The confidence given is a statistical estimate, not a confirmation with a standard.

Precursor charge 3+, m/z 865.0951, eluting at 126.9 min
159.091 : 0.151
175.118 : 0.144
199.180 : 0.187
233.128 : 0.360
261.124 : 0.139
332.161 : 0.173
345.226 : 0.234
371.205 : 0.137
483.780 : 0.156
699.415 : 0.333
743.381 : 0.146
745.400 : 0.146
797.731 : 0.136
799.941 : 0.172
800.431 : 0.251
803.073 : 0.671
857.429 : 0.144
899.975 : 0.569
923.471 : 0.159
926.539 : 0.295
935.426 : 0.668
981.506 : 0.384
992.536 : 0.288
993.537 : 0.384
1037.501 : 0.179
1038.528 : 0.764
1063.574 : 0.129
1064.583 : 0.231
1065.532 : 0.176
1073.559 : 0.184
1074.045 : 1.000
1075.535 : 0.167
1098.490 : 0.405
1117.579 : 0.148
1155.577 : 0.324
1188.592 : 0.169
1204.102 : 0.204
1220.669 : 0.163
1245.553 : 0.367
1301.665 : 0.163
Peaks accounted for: 175.12 -> y1+ | 345.23 -> y3+ | 745.40 -> y6+ | 799.94 -> y14++ | 899.98 -> y16++ | 981.51 -> y17++ | 1038.53 -> y18++ | 1074.05 -> y19++ | 1155.58 -> y20++ | 1204.10 -> y21++ | 803.07 -> y21+++ | 1065.53 -> y19-NH3++ | 233.13 -> internal PY-CO | 261.12 -> internal PY | 332.16 -> internal PYA | 159.09 -> Imm-W
Top candidate: ADPYANYAELRPDTASIVWDIGR, very high
Modified residues: none
Molecular formula: C116H173N31O37
Monoisotopic mass: 2592.2609 Da
Share of listed intensity explained: 50%
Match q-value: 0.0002
Precursor neutral mass: 2592.263 Da
Order taken from the database: A1-D2, A8-E9, L10-I17, V18-D20, I21-G22

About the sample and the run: The sample: material: cell lysate; treatment: vehicle (DMSO); time: 4 h. Digestion: trypsin. The instrument was Orbitrap Fusion.